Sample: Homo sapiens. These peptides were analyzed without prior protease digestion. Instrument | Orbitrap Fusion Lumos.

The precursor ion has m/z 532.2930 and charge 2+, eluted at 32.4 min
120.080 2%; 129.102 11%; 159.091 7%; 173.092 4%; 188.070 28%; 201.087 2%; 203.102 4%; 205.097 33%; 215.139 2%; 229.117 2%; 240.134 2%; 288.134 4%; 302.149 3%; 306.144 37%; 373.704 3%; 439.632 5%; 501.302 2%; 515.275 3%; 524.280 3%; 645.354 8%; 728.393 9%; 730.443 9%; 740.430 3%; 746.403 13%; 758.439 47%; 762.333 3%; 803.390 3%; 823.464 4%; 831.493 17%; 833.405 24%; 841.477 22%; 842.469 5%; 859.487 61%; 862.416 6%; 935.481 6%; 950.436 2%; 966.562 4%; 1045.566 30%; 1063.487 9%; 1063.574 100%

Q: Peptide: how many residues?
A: A total of 9 residues.

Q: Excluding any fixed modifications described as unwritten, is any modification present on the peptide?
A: No, none to report.

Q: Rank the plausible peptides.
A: KEKSTALTW (confident, 99%)

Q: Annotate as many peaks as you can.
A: 159.091 [immonium W], 173.092 [int. TA], 205.097 [y1], 215.139 [int. LT], 240.134 [b2-H2O], 288.134 [y2-H2O], 306.144 [y2], 645.354 [b6], 730.443 [a7], 740.430 [b7-H2O], 758.439 [b7], 831.493 [a8], 841.477 [b8-H2O], 859.487 [b8], 935.481 [y8], 1063.574 [parent]

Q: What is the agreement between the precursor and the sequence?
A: A theoretical m/z of 532.2928 puts the error at +0.5 ppm.

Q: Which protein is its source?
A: Transcription termination factor 2 (TTF2, Q9UNY4), residues 622 to 630.